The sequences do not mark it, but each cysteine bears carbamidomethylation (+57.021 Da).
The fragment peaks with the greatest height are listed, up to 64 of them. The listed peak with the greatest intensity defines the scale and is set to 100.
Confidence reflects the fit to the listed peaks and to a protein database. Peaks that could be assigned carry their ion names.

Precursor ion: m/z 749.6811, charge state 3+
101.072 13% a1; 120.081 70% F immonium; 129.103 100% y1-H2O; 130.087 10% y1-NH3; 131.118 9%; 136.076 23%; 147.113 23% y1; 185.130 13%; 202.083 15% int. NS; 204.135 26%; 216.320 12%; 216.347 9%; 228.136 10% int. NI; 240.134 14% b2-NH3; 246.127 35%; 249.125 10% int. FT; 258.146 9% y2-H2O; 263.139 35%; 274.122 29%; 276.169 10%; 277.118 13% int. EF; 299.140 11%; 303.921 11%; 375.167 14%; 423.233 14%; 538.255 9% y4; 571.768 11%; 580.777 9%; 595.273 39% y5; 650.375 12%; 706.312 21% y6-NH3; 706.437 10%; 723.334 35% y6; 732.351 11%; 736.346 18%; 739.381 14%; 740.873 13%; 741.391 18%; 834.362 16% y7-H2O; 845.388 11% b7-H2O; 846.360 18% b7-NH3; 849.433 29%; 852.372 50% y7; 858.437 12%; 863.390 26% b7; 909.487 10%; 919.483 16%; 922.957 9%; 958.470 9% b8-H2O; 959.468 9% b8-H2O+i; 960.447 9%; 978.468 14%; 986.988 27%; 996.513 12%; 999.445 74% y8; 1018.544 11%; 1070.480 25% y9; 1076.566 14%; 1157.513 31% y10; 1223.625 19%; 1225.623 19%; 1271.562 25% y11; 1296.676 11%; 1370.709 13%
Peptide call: QKEFTDNINSAFEQGDFEK [99%]
Mods: none; Calculated mass: 2246.0128 Da; Order taken from the database: Q1-N7, D16-E18
Likely co-fragmented peptide: KFFNILTTNTDGK (2+), giving 204.135: y2; 276.169: b2; 736.346: y7; 849.433: y8; 1076.566: y10; 1223.625: y11

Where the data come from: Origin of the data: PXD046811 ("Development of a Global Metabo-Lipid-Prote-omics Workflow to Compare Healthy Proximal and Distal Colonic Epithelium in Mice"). The sample is from Mus musculus. Proximal and distal colonic epithelium of healthy wild-type mice were compared using a combined metabolomics, lipidomics and proteomics workflow. Each colon region was sampled from four mice in three biopsies each. The proteomics data are label-free. Sample details: genotype: wild type; health: healthy. Proteins were digested with trypsin. Spectra were recorded on Q Exactive HF-X using HCD fragmentation.